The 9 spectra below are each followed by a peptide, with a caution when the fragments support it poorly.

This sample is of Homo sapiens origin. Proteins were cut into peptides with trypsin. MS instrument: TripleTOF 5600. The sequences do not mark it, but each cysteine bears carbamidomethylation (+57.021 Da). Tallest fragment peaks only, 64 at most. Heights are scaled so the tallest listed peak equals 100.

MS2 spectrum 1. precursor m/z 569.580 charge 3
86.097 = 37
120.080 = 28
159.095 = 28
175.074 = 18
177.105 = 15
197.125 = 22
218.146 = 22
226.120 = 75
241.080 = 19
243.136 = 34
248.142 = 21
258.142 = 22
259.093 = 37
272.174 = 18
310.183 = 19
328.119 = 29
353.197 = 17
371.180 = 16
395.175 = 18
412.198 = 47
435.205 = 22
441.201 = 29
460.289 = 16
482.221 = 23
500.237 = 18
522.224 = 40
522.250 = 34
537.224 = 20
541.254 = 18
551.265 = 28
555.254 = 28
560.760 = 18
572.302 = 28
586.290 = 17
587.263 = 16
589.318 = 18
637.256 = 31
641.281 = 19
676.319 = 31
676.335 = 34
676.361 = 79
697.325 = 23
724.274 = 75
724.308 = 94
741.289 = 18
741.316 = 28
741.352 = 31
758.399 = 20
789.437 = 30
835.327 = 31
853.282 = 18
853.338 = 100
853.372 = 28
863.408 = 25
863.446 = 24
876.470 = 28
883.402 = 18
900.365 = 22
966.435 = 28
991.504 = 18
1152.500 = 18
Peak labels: y3 (435.205); y4 (522.224); y5 (637.256); y7 (853.338); y8 (966.435); y9 (1152.500); b2 (259.093); b6 (741.316); y2-17 (258.142); y7-18 (835.327); b2-18 (241.080); b5-18 (537.224); internal PQW (412.198); internal PQWLES (741.352); immonium L/I (86.097)
Match: EEAPQWLESDSCQK
Reliability: near certain, 99%
Elemental formula: C71H107N19O28S
Share of listed intensity explained: 29%
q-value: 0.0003
Species: Homo sapiens
Stretches of unproven order: A3-Q5, E8-S9, C12-K14

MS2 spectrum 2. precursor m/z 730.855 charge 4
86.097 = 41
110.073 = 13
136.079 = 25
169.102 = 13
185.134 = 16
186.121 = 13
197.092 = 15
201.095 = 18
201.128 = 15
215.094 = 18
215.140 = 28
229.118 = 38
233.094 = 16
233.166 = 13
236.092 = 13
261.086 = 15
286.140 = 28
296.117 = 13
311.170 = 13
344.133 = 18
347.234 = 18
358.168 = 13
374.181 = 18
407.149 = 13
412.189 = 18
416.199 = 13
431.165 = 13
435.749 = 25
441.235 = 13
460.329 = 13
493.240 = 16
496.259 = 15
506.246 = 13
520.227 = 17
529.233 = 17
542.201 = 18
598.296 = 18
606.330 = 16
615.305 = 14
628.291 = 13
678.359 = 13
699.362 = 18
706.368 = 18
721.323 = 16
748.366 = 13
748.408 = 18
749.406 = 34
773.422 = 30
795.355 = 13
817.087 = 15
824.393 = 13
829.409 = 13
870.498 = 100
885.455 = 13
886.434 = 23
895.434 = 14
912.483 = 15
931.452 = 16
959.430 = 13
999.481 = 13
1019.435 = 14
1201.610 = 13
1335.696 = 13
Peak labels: y3 (347.234); y8 (870.498); y8^2+ (435.749); y11 (1201.610); b3 (286.140); b5 (529.233); b6 (628.291); b2-18 (197.092); internal PMDS (431.165); immonium L/I (86.097); immonium Y (136.079)
Match: [+42.0106]-TAAENVCYTLINVPMDSEPPSEISLK
Reliability: toss-up, 60%

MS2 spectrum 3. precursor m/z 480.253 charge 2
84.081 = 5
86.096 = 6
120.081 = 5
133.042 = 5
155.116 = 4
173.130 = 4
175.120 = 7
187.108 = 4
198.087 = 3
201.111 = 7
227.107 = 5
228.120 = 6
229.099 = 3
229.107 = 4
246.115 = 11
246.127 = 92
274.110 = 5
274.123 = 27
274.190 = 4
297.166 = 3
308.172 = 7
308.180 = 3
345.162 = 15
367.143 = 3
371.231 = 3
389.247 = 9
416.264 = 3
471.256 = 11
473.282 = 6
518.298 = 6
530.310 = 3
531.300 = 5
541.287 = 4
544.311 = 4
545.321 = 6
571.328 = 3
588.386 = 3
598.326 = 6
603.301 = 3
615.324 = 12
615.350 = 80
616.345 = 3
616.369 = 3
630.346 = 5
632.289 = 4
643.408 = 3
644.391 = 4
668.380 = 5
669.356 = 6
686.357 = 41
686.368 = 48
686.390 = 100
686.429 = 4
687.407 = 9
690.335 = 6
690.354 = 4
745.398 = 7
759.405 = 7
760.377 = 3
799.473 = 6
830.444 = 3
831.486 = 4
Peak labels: y1 (175.120); y4 (518.298); y5 (615.350); y5^2+ (308.180); y6 (686.390); y7 (799.473); b2 (274.123); b3 (345.162); y5-17 (598.326); y6-18 (668.380); y6-17 (669.356); a1 (133.042); a2 (246.127); precursor-18^2+ (471.256); internal PE (227.107); immonium L/I (86.096)
Match: CIAPETLR
Reliability: near certain, 99%
Elemental formula: C40H70N12O13S
Share of listed intensity explained: 56%
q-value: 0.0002
Species: Homo sapiens
Stretches of unproven order: E5-L7

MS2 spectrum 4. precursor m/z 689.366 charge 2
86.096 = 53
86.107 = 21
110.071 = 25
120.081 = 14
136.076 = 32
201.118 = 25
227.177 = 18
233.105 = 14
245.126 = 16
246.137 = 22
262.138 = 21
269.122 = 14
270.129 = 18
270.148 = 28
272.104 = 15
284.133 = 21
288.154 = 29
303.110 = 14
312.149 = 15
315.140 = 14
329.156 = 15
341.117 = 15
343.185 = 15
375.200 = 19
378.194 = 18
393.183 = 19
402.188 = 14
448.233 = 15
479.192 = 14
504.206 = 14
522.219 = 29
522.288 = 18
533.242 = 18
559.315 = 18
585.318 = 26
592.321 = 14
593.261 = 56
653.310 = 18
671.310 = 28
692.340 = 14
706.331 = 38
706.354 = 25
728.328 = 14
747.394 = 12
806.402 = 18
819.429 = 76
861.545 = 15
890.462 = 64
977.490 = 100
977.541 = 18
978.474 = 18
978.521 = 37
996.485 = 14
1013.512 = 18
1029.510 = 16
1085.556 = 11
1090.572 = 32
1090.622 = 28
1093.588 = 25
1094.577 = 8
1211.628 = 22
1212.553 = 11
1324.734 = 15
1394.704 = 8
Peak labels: y2 (262.138); y3 (393.183); y4 (522.219); y5 (593.261); y6 (706.354); y7 (819.429); y8 (890.462); y9 (977.490); y10 (1090.572); b3 (288.154); b6 (559.315); y4-18 (504.206); b3-18 (270.148); immonium L/I (86.096)
Match: SSLLSALLAEMDK
Reliability: near certain, 99%
Elemental formula: C59H104N14O21S
Share of listed intensity explained: 39%
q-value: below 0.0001
Species: Homo sapiens
Stretches of unproven order: S1-L3, D12-K13

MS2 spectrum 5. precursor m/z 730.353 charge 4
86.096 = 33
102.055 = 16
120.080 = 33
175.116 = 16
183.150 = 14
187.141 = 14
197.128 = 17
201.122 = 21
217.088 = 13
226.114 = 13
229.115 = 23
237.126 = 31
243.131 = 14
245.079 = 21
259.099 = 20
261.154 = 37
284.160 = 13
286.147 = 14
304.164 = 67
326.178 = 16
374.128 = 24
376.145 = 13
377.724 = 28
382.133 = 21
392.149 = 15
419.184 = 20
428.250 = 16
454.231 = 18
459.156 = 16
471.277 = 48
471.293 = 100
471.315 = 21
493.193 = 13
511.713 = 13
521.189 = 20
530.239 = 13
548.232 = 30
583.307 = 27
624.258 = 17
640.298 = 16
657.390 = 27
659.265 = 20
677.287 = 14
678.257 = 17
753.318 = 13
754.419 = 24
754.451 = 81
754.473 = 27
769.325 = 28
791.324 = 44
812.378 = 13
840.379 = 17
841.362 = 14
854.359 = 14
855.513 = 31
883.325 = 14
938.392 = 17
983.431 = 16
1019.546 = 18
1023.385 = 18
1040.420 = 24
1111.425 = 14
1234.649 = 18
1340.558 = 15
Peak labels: y2 (261.154); y4 (471.293); y6 (657.390); y7 (754.451); y7^2+ (377.724); y8^2+ (428.250); b2 (229.115); b9 (1040.420); a2 (201.122); internal PSV (284.160); internal PVEGA (454.231); internal EEFS (493.193); internal EFDE (521.189); immonium L/I (86.096); immonium E (102.055); immonium F (120.080)
Match: VEFDEEFSGAPVEGAGEEALTPSVPINK
Reliability: very likely, 90%
Elemental formula: C129H196N30O47
Share of listed intensity explained: 34%
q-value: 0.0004
Species: Homo sapiens
Stretches of unproven order: V1-E2, F3-G9, A10-L20, S23-V24, P25-I26, N27-K28

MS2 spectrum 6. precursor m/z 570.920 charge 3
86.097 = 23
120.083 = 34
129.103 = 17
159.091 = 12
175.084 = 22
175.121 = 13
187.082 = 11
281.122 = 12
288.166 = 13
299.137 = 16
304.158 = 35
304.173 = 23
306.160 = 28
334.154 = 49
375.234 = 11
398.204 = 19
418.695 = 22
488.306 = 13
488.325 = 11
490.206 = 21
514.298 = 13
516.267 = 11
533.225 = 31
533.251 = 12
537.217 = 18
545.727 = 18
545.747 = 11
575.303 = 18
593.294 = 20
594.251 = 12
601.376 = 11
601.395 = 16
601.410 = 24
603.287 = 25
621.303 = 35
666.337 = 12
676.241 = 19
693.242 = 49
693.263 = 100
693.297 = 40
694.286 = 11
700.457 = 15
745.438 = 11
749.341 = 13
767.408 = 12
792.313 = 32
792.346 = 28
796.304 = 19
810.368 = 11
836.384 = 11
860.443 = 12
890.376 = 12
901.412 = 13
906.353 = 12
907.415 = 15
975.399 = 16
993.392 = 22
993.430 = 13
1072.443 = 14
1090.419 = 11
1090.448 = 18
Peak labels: y1 (175.121); y2 (304.158); y4 (533.225); y5 (693.263); y6 (792.346); y7 (906.353); y8 (993.392); y9 (1090.448); y9^2+ (545.727); b2 (334.154); b5 (621.303); y5-17 (676.241); y8-18 (975.399); y9-18 (1072.443); y9-17^2+ (537.217); b4-18 (490.206); b5-18 (603.287); b8-18 (901.412); a2 (306.160); internal PSNV (398.204); immonium L/I (86.097); immonium F (120.083); immonium W (159.091)
Match: FWSSLPSNVCNDER
Reliability: near certain, 99%
Elemental formula: C73H107N21O25S
Share of listed intensity explained: 49%
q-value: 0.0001
Species: Homo sapiens
Stretches of unproven order: F1-W2, S3-L5, N11-D12

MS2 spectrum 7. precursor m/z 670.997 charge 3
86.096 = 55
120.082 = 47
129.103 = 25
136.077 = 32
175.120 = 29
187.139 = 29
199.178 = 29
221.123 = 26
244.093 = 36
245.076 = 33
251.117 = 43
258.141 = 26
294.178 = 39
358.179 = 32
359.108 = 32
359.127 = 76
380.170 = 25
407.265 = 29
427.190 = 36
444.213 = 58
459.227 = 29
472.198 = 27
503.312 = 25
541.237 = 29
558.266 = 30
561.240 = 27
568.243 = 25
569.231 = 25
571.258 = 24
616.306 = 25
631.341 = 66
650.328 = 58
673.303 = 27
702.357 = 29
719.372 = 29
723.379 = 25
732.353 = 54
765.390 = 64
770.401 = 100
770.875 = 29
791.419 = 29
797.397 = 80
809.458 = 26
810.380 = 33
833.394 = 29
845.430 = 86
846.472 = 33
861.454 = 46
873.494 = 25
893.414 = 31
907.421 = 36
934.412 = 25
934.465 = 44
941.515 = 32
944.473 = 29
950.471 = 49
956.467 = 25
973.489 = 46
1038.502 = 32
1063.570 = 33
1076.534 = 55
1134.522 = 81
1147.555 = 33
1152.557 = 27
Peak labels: y5 (631.341); y7 (845.430); y8 (973.489); y13^2+ (770.401); b2 (245.076); b3 (359.127); b4 (472.198); b7 (765.390); b9 (1038.502); y1-18 (129.103); y2-17 (258.141); y8-17 (956.467); y9-18^2+ (558.266); internal LPPV (407.265); immonium L/I (86.096)
Match: DENLPPVICQDVENLQK
Reliability: very likely, 90%
Elemental formula: C85H139N23O31S
Share of listed intensity explained: 29%
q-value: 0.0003
Species: Homo sapiens
Stretches of unproven order: D1-E2, P5-V7, I8-C9, D11-V12, E13-K17

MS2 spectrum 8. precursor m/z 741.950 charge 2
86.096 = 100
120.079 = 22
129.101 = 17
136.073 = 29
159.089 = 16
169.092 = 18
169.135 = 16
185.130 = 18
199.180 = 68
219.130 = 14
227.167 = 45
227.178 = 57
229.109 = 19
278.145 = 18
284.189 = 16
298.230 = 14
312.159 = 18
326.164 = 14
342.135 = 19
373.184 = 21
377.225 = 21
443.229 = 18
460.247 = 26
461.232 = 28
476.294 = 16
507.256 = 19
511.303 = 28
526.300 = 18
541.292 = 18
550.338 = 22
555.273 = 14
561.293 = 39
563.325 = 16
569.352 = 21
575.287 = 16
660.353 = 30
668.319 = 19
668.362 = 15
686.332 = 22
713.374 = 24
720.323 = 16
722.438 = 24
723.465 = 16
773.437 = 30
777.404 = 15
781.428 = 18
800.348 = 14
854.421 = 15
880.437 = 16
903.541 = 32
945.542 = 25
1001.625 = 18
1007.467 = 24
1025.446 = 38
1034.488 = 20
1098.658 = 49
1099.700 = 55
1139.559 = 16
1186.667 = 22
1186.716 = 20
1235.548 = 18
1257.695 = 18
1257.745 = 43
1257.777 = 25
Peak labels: y3 (377.225); y4 (476.294); y9 (1001.625); b2 (227.178); a2 (199.180); immonium L/I (86.096)
Match: ILASPVELALVVMK
Reliability: very likely, 90%
Elemental formula: C69H123N15O18S
Share of listed intensity explained: 18%
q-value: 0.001
Species: Homo sapiens
Stretches of unproven order: A3-P5, V6-L10, V12-K14

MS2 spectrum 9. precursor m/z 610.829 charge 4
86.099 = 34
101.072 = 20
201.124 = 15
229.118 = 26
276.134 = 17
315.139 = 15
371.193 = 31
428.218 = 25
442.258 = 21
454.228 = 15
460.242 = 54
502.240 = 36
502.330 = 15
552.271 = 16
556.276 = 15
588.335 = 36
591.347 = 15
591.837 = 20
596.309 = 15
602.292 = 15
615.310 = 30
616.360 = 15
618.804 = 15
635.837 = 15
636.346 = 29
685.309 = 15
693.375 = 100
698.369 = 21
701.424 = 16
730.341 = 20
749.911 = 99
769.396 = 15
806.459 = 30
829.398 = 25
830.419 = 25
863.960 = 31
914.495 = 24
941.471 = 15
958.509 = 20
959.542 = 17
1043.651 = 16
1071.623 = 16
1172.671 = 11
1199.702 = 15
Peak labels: y4 (460.242); y5 (588.335); y6 (701.424); y8 (958.509); y9 (1071.623); y12^2+ (693.375); y13^2+ (749.911); y14^2+ (806.459); y15^2+ (863.960); b4 (502.240); b5 (615.310); b7 (829.398); internal DI-28 (201.124); internal DI (229.118); internal EQL (371.193); internal LDAQ (428.218); immonium L/I (86.099); immonium Q (101.072)
Match: LMEQLVDILDAQLQELKPSEK
Reliability: near certain, 99%
Elemental formula: C107H182N26O36S
Share of listed intensity explained: 59%
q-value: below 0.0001
Species: Homo sapiens
Stretches of unproven order: L1-Q4, D10-Q12, Q14-E15, P18-K21